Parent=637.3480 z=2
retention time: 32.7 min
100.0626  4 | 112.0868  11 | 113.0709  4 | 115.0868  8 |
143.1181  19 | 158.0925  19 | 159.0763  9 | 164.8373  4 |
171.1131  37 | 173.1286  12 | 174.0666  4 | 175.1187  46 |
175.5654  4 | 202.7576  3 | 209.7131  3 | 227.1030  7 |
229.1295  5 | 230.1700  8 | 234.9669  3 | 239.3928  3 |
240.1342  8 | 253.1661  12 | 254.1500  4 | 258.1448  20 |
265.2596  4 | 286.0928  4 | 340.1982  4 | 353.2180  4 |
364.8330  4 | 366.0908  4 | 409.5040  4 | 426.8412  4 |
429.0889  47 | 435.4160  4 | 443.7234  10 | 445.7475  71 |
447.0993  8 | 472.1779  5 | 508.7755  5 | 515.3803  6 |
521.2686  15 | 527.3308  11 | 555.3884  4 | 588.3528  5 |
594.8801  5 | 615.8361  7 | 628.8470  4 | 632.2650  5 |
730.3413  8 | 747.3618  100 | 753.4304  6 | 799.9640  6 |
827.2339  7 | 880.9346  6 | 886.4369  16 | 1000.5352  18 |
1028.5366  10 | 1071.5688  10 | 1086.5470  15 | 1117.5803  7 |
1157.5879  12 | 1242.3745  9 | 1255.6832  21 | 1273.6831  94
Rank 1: VASIRPETSSAR 0.99
PTMs: none; Chemical formula: C52H92N18O19; Calculated mass: 1272.6786 Da; Order taken from the database: V1-A2, I4-R5, P6-E7, T8-S10
Fragment assignments: 112.0868 -> imm R-NH3 | 143.1181 -> a2 | 158.0925 -> y1-NH3 | 159.0763 -> int(AS) | 171.1131 -> b2 | 175.1187 -> y1 | 227.1030 -> int(PE) | 229.1295 -> y2-NH3 | 240.1342 -> b3-H2O | 258.1448 -> b3 | 353.2180 -> b4-H2O | 443.7234 -> y8-NH3²⁺ | 508.7755 -> y9²⁺ | 521.2686 -> y5 | 527.3308 -> b5 | 730.3413 -> y7-NH3 | 747.3618 -> y7 | 753.4304 -> b7 | 886.4369 -> y8-NH3 | 1000.5352 -> a10 | 1028.5366 -> b10 | 1086.5470 -> y10-NH3 | 1157.5879 -> y11-NH3 | 1273.6831 -> parent

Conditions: Sample origin: Cyprinodon variegatus. Liver proteins extracted in urea/thiourea/CHAPS by sonication, acetone precipitated, trypsin digested, TMT10-plex labelled, pooled, high-pH reversed-phase fractionated into 8 fractions; nanoLC (EASY-nLC) ESI-MS/MS on LTQ Orbitrap Elite. Experimental condition: run type: fraction series; material: liver; sex: male; TMT mix: 5 ethinyl estradiol 100 ng/L pools and 5 solvent control (DMSO) pools; time: 7 days exposure. The protein sample was treated with trypsin for digestion. Acquired on LTQ Orbitrap Elite.